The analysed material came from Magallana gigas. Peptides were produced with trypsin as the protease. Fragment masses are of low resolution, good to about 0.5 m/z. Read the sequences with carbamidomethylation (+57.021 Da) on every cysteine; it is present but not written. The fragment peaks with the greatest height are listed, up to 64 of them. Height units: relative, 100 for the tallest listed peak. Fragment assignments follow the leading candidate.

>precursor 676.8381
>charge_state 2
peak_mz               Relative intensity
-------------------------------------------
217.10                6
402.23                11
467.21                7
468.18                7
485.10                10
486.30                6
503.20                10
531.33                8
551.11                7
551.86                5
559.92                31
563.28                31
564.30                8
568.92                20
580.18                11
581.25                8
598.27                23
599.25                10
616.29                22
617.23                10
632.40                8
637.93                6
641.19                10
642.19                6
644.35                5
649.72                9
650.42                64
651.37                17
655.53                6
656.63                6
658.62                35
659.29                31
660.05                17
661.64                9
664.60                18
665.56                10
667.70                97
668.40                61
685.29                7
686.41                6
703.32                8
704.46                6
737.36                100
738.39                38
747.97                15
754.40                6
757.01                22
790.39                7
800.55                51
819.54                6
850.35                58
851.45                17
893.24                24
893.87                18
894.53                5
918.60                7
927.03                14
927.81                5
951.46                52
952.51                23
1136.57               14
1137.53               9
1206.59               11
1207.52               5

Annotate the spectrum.
ion	m/z
b2	217.10
b4	402.23
y9-H2O++	467.21
b5-H2O	485.10
b5	503.20
y10-H2O++	531.33
y11-H2O++	559.92
y5	563.28
y5 iso1	564.30
y11++	568.92
b6-H2O	598.27
b6	616.29
b6 iso1	617.23
y6-H2O	632.40
y6	650.42
y6 iso1	651.37
p-H2O++	667.70
b7-H2O	685.29
b7	703.32
y7	737.36
y7 iso1	738.39
b8	790.39
y8	850.35
y8 iso1	851.45
y9	951.46
y9 iso1	952.51
y11	1136.57
y11 iso1	1137.53
b12	1206.59
b12 iso1	1207.52

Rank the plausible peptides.
SEGQTLSSPYGVK
How sure: 0.99
Competing matches: -